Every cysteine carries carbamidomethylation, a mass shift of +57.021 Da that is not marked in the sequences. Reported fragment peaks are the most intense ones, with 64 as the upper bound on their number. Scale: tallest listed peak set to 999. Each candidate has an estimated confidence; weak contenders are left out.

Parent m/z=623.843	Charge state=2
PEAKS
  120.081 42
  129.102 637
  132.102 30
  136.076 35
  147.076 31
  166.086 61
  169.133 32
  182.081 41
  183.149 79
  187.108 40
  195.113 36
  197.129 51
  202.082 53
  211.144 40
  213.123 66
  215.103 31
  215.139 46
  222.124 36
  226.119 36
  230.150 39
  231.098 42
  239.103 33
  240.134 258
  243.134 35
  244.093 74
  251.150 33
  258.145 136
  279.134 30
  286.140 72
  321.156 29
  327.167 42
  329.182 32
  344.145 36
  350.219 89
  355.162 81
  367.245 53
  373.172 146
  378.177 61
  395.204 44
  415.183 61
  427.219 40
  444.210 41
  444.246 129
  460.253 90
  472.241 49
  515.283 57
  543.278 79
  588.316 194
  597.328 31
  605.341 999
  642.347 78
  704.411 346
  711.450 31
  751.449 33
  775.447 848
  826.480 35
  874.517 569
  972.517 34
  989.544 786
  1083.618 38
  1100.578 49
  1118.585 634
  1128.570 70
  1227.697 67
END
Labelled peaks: immonium Y at 136.076, int VP-CO at 169.133, y(1) at 182.081, int PI-CO at 183.149, int DV-CO at 187.108, int VP at 197.129, int PI at 211.144, int DV at 215.103, a(2) at 230.150, y(2) at 239.103, b(2)-H2O at 240.134, b(2) at 258.145, int DVA at 286.140, int EDV at 344.145, b(3)-H2O at 355.162, int PIR at 367.245, b(3) at 373.172, y(3)-NH3 at 378.177, y(3) at 395.204, int EDVA at 415.183, a(4) at 444.246, b(4) at 472.241, a(5) at 515.283, b(5) at 543.278, y(5)-NH3 at 588.316, y(5) at 605.341, b(6) at 642.347, y(6) at 704.411, y(7) at 775.447, y(8) at 874.517, y(9)-NH3 at 972.517, y(9) at 989.544, y(10)-H2O at 1100.578, y(10) at 1118.585
Candidates:
1. KEDVAVPIRGY	secure, 99%
Monoisotopic mass: 1245.6717 Da
Intensity explained: 76%
Protein match: Lipoamide acyltransferase component of branched-chain alpha-keto acid dehydrogenase complex, mitochondrial (dbt-1, Q23571)
Location: 215-225
Residues the ladder does not order: P7-I8

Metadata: The sample was prepared from Caenorhabditis elegans. Recorded for this sample: strain: syp-4::ha(ie29); gfp::cosa-1(meIs8); genotype: HA-tagged SYP-4, GFP-tagged COSA-1; material: meiotic nuclei from germline; time: young adult (48 hours after L1); medium: peptone-enriched nematode growth medium with E. coli OP50; treatment: bait: anti-HA antibody (SYP-4::HA); extract: anti-HA immunoprecipitation, in-gel digestion. The proteins had been digested by chymotrypsin.